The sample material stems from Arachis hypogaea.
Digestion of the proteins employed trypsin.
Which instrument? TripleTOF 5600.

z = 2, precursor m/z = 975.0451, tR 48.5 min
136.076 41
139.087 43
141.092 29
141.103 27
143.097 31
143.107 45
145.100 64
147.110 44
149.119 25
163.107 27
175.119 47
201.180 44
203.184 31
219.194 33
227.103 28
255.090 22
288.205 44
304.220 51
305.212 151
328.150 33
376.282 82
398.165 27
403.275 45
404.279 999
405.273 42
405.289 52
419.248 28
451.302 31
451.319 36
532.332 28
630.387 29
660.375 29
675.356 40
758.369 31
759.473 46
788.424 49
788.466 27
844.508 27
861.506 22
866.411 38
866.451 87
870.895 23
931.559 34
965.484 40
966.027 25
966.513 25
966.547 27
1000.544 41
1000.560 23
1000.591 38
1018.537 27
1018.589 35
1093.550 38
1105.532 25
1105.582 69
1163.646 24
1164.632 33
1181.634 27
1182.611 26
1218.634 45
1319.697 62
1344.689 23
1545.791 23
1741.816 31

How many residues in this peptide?
The peptide is 14 residues long.

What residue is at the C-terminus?
Residue: arginine (R).

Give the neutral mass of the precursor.
The expression (m/z − 1.00728) × 2 evaluates to 1948.076 Da.

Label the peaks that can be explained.
175.12 is y1, 227.10 is int. PE, 305.21 is whole tag, 328.15 is int. PET, 376.28 is a1, 404.28 is b1, 630.39 is b3, 675.36 is y5, 844.51 is b5, 966.03 is precursor-H2O 2+, 966.51 is precursor-NH3 2+, 1018.54 is y8, 1105.58 is y9, 1218.63 is y10, 1319.70 is y11, 1545.79 is y13

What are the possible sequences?
(+304.21)-VPETLSTEILQQMR (high)

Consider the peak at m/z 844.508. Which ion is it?
The ion at m/z 844.508 is b5, corresponding to the first 5 residues (VPETL), charge 1+.

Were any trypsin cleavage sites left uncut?
Zero.